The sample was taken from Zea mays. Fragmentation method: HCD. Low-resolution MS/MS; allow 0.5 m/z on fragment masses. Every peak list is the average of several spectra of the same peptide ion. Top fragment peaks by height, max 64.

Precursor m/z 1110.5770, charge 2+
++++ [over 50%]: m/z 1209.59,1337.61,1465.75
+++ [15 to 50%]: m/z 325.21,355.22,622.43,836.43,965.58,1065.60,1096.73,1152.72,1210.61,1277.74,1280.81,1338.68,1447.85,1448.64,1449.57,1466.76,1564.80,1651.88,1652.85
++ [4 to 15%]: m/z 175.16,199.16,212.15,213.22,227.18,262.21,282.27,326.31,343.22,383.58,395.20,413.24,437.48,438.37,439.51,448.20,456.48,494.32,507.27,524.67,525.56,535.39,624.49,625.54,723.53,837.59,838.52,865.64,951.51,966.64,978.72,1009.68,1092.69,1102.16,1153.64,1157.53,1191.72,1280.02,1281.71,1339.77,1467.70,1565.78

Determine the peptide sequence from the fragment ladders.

The 2+ precursor ion, m/z 1110.5770, has neutral mass 2219.139 Da.

y series | from C-terminus | start H2O + H+ (19.018):
y1 175.16: +156.14 = R
y2 262.21: +87.05 = S
y? 448.20: +185.99 = a gap consistent with W, or A + D, or E + G, or S + V
y? 535.39: +87.19 = S
y? 622.43: +87.04 = S
y? 723.53: +101.10 = T
y? 836.43: +112.90 = L/I
y? 951.51: +115.08 = D
y? 1065.60: +114.09 = perhaps N, or G + G
y? 1152.72: +87.12 = S
y? 1209.59: +56.87 = G
y? 1280.81: +71.22 = A
y? 1337.61: +56.80 = G
y? 1465.75: +128.14 = K/Q
y? 1564.80: +99.05 = V
y? 1651.88: +87.08 = S
From the final y ion to the whole peptide (MH+): 568.27 = a stretch that the mass alone does not identify

The b series goes from the N-terminus, and its starting value is a proton (1.007):
b2 227.18: +226.17 = a gap consistent with E + P, or L/I + L/I
b3 355.22: +128.04 = K/Q
b4 456.48: +101.26 = T

Given the precursor mass, the b ion at 456.48 and the y ion at 1651.88 break bonds that are 112.79 apart: L/I

That gives {226.17}(K/Q)TLSV(K/Q)GAGS{114.09}DLTSS{185.99}SR; these steps do not settle the rest. Read L as L or I.

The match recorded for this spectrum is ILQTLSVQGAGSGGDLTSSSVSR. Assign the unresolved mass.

226.17: IL, 226.168 by calculation
114.09: GG, 114.043 by calculation
185.99: SV, 186.100 by calculation
The peptide's calculated mass is 2219.139 Da.

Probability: 0.99
Peak labels:
* 175.16 = y1
* 262.21 = y2
* 448.20 = y4
* 535.39 = y5
* 622.43 = y6
* 723.53 = y7
* 836.43 = y8
* 951.51 = y9
* 1065.60 = y11
* 1152.72 = y12
* 1209.59 = y13
* 1280.81 = y14
* 1337.61 = y15
* 1465.75 = y16
* 1564.80 = y17
* 1651.88 = y18
* 227.18 = b2
* 355.22 = b3
* 456.48 = b4
* 343.22 = y3-H2O
* 1191.72 = y13-H2O
* 1448.64 = y16-NH3
* 438.37 = b4-H2O
* 865.64 = b8-H2O
* 199.16 = a2
* 837.59 = y8 iso1
* 1153.64 = y12 iso1
* 1210.61 = y13 iso1
* 1281.71 = y14 iso1
* 1338.68 = y15 iso1
* 1449.57 = y16-NH3 iso1
* 1466.76 = y16 iso1
* 1565.78 = y17 iso1
* 1652.85 = y18 iso1